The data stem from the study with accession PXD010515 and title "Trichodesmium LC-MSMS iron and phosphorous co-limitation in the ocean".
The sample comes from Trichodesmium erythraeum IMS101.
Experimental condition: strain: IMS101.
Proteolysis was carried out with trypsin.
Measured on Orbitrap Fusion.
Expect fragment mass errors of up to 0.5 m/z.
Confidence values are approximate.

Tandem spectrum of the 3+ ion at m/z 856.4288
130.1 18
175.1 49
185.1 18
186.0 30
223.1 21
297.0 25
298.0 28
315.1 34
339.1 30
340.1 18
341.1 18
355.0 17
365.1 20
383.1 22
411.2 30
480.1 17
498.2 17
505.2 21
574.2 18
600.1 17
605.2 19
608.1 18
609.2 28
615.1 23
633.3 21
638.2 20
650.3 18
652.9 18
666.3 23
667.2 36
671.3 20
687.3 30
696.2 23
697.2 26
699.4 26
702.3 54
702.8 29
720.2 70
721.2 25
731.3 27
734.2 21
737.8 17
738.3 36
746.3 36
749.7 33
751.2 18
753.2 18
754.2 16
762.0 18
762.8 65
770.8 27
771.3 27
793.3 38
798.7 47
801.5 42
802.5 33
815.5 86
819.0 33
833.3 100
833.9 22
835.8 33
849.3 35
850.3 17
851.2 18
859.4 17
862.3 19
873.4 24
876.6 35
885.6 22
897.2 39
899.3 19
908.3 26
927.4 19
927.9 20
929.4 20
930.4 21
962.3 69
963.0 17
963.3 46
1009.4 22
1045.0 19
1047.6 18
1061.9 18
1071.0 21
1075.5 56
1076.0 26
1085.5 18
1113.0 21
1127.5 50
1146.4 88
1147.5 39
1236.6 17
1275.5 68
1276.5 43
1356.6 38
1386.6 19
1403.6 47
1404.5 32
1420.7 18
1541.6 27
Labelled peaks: 175.1 is y1, 505.2 is y5, 633.3 is y6, 720.2 is y7, 833.3 is y8, 962.3 is y9, 1075.5 is y10, 1146.4 is y11, 1275.5 is y12, 1403.6 is y13, 702.3 is y13(2+), 770.8 is y14(2+), 927.9 is y17(2+), 963.0 is y18(2+), 1071.0 is y20(2+), 1127.5 is y21(2+), 186.0 is b2, 315.1 is b3, 1386.6 is y13-17, 297.0 is b3-18, 298.0 is b3-17, 411.2 is b4-17, 498.2 is b5-17, 696.2 is b7-18, 697.2 is b7-17, 1009.4 is b10-18, 737.8 is b14-18(2+), 721.2 is y7+i, 1147.5 is y11+i, 1276.5 is y12+i, 1404.5 is y13+i
Potential peptides:
* QGELSQAISLHQEALEISQGASDR - confident
Mods: none
Formula: C106H175N33O41
Bonds covered: 16 of 23
Protein match: Tetratricopeptide TPR_2 (Tery_0607, Q118M3)
Protein positions: 132-155
Taxon: Trichodesmium erythraeum
Precursor neutral mass: 2566.265 Da